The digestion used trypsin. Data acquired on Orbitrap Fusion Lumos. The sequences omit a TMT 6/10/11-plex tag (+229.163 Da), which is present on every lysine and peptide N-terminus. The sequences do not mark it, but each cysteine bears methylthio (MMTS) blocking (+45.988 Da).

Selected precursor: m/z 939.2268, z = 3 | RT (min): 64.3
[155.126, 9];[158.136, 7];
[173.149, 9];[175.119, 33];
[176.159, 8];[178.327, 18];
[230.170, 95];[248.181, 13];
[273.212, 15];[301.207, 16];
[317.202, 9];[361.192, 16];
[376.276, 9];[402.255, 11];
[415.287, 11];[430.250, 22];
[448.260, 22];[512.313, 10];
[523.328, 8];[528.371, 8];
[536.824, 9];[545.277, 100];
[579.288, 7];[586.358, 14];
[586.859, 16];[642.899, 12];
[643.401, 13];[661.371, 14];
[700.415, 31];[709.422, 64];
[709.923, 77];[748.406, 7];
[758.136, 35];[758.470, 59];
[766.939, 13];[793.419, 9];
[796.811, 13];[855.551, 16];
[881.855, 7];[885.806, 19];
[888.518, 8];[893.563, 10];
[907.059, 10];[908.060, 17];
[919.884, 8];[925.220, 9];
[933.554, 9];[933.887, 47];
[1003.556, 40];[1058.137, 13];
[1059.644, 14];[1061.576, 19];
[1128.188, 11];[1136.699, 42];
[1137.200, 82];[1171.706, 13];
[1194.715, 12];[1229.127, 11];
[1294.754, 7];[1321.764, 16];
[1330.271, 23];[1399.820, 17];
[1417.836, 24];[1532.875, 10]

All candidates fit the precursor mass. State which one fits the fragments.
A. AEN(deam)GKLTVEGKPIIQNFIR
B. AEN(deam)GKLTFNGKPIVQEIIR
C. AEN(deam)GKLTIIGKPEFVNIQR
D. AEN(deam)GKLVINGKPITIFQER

Pick D, AEN(deam)GKLVINGKPITIFQER. A count of matched b and y ions gives 5 for A, 5 for B, 5 for C and 14 for D.

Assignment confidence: very high, 99%
Peak labels: 175.12 is y1; 579.29 is y4; 793.42 is y6; 1003.56 is y8; 1417.84 is y10; 709.42 is y10^2; 301.21 is b1; 430.25 is b2; 545.28 is b3; 536.82 is b6^2; 1171.71 is b7; 586.36 is b7^2; 642.90 is b8^2; 907.06 is b11^2; 1399.82 is y10-18; 700.42 is y10-18^2; 273.21 is a1; 402.26 is a2; 933.55 is precursor-17^3; 528.37 is int. GKL; 643.40 is int. N(deam)GKL; 230.17 is whole tag; 586.86 is b7^2 M+1; 709.92 is y10^2 M+1